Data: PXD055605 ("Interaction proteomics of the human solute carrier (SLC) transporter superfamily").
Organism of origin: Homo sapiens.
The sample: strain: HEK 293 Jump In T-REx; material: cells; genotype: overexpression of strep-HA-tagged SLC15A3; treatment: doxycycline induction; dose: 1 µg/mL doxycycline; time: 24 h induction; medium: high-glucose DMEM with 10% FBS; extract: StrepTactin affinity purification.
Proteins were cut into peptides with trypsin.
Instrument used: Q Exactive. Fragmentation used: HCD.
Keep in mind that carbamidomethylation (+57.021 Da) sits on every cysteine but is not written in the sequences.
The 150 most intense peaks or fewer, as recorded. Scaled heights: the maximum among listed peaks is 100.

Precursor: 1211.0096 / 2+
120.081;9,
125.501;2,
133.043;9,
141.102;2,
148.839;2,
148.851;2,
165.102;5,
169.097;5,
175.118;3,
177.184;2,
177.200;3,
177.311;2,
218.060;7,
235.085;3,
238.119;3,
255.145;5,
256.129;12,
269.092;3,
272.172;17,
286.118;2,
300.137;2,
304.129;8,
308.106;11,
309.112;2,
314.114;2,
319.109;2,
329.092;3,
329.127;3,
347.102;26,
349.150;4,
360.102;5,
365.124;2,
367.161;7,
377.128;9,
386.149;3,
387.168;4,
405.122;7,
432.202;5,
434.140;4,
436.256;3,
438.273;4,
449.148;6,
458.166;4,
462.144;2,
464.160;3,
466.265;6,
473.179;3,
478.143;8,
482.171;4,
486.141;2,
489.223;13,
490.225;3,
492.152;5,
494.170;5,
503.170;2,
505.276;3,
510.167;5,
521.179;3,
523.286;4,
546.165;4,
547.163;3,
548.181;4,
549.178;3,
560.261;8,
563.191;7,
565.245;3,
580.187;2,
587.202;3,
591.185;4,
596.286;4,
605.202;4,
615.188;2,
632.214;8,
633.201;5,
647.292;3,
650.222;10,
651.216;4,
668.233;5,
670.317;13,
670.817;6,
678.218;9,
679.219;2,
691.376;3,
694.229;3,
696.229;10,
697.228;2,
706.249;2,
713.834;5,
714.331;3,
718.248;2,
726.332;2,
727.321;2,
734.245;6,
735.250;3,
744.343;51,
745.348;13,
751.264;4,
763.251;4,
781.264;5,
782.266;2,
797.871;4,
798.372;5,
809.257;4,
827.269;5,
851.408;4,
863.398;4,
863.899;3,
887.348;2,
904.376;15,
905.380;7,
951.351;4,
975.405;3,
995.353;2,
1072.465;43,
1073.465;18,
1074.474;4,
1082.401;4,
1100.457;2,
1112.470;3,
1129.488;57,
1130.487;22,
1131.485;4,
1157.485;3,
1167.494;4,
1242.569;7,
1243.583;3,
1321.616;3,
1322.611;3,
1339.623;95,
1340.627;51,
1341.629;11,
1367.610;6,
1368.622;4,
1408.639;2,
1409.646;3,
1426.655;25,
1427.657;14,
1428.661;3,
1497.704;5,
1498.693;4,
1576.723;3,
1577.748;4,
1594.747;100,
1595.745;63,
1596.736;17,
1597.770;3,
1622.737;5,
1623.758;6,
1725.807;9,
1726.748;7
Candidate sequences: no reliable match